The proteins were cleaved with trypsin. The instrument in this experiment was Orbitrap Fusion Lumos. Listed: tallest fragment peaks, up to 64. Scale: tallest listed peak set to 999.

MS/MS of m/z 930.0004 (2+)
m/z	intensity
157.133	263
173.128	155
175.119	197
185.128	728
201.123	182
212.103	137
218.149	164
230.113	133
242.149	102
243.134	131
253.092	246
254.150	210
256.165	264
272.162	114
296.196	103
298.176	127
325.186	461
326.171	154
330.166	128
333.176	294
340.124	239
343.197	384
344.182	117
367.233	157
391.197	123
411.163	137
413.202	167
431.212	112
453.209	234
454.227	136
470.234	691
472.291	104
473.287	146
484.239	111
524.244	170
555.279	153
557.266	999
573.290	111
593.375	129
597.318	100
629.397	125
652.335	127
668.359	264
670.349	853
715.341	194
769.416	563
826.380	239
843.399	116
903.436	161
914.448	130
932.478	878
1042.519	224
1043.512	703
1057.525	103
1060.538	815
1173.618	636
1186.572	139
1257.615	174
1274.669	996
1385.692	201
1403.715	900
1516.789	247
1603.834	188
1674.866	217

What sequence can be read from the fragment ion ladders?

In neutral form, the 2+ precursor at m/z 930.0004 has a mass of 1857.986 Da.

y series | from C-terminus | start H2O + H+ (19.018):
y2 218.149: +199.131 = perhaps A + K (order unknown)
y3 333.176: +115.027 = D
y4 470.234: +137.058 = H
y5 557.266: +87.032 = S
y6 670.349: +113.083 = L/I
y7 769.416: +99.067 = V
y8 932.478: +163.062 = Y
y9 1060.538: +128.060 = Q
y10 1173.618: +113.080 = L/I
y11 1274.669: +101.051 = T
y12 1403.715: +129.046 = E
y13 1516.789: +113.074 = L/I
y14 1603.834: +87.045 = S
y15 1674.866: +71.032 = A
Delta mass, final y ion to intact peptide (MH+): 184.13 = perhaps A + L/I (order unknown)

The b ions, taken from the N-terminus, build up from a proton (1.007):
b2 185.128: +184.121 = perhaps A + L/I (order unknown)
b3 256.165: +71.037 = A
b4 343.197: +87.032 = S

So far the sequence reads <gap 184.121>ASLETLQYVLSHD<gap 199.131>, with masses in place of the unread parts. L = Leu or Ile.

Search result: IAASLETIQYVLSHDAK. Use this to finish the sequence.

Gap 184.121 -> IA (184.121)
Gap 199.131 -> AK (199.132)
Its calculated mass is 1857.984 Da, and the precursor gives 1857.986.

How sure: almost certain
Ions assigned:
218.149: y2
333.176: y3
470.234: y4
557.266: y5
670.349: y6
769.416: y7
932.478: y8
1060.538: y9
1173.618: y10
1274.669: y11
1403.715: y12
1516.789: y13
1603.834: y14
1674.866: y15
185.128: b2
256.165: b3
343.197: b4
201.123: y2-NH3
453.209: y4-NH3
652.335: y6-H2O
1042.519: y9-H2O
1043.512: y9-NH3
1385.692: y12-H2O
325.186: b4-H2O
668.359: b7-H2O
157.133: a2
212.103: internal AAS-H2O
230.113: internal AAS
242.149: internal IQ
243.134: internal LE
253.092: internal HD
326.171: internal LET-H2O
330.166: internal SLE
340.124: internal SHD
344.182: internal LET
391.197: internal QYV
411.163: internal SHDA
431.212: internal SLET